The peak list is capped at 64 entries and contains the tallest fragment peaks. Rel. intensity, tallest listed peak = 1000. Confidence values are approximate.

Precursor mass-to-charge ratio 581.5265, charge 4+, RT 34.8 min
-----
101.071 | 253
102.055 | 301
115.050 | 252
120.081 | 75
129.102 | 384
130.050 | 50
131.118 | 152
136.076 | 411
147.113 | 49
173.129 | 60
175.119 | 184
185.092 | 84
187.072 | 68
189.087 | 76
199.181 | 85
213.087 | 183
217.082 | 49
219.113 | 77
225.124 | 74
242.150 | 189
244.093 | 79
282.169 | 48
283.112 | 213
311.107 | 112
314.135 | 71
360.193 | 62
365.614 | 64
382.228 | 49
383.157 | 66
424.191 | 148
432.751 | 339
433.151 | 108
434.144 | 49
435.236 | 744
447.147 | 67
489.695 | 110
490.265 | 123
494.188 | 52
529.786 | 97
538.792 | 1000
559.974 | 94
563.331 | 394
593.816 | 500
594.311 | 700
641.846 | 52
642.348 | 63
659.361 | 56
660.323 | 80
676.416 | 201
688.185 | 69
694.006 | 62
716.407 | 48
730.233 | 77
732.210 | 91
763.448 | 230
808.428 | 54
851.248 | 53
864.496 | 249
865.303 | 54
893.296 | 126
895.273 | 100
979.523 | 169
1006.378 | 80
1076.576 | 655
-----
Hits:
#1 GGETSEM[Oxidation]YLIQPDTSIKPYR and a sodium ion in place of a proton (+21.982 Da), position not fixed by the fragments, highly likely
From protein: Fibrinogen beta chain (Fgb, Q8K0E8) | Position in protein: 238-257 | Taxon: Mus musculus
Ions assigned:
-----
101.071 | 253 [imm Q]
102.055 | 301 [imm E]
115.050 | 252 [b2]
120.081 | 75 [none]
129.102 | 384 [none]
130.050 | 50 [none]
131.118 | 152 [none]
136.076 | 411 [imm Y]
147.113 | 49 [none]
173.129 | 60 [none]
175.119 | 184 [y1]
185.092 | 84 [int. PD-CO]
187.072 | 68 [int. GE]
189.087 | 76 [int. TS]
199.181 | 85 [none]
213.087 | 183 [int. PD]
217.082 | 49 [int. DT]
219.113 | 77 [none]
225.124 | 74 [none]
242.150 | 189 [int. IQ]
244.093 | 79 [b3]
282.169 | 48 [y4²⁺]
283.112 | 213 [int. M[Oxidation]Y-CO]
311.107 | 112 [int. M[Oxidation]Y]
314.135 | 71 [int. PDT]
360.193 | 62 [none]
365.614 | 64 [none]
382.228 | 49 [y6²⁺]
383.157 | 66 [none]
424.191 | 148 [int. M[Oxidation]YL]
432.751 | 339 [y7²⁺]
433.151 | 108 [none]
434.144 | 49 [none]
435.236 | 744 [y3]
447.147 | 67 [none]
489.695 | 110 [none]
490.265 | 123 [y8²⁺]
494.188 | 52 [none]
529.786 | 97 [y9-H2O²⁺]
538.792 | 1000 [y9²⁺]
559.974 | 94 [none]
563.331 | 394 [y4]
593.816 | 500 [y10-H2O²⁺]
594.311 | 700 [y10-NH3²⁺]
641.846 | 52 [none]
642.348 | 63 [int. PDTSIK]
659.361 | 56 [y11²⁺]
660.323 | 80 [y16³⁺]
676.416 | 201 [y5]
688.185 | 69 [none]
694.006 | 62 [y17³⁺]
716.407 | 48 [none]
730.233 | 77 [b7]
732.210 | 91 [none]
763.448 | 230 [y6]
808.428 | 54 [none]
851.248 | 53 [none]
864.496 | 249 [y7]
865.303 | 54 [a8]
893.296 | 126 [b8]
895.273 | 100 [none]
979.523 | 169 [y8]
1006.378 | 80 [b9]
1076.576 | 655 [y9]
-----

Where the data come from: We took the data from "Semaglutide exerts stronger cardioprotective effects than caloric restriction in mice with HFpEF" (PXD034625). Material from Mus musculus was analysed. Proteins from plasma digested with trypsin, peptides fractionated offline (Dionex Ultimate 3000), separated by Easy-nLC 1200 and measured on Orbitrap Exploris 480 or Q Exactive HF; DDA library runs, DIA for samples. Experimental condition: material: blood plasma. The protein sample was treated with trypsin for digestion. These are HCD spectra.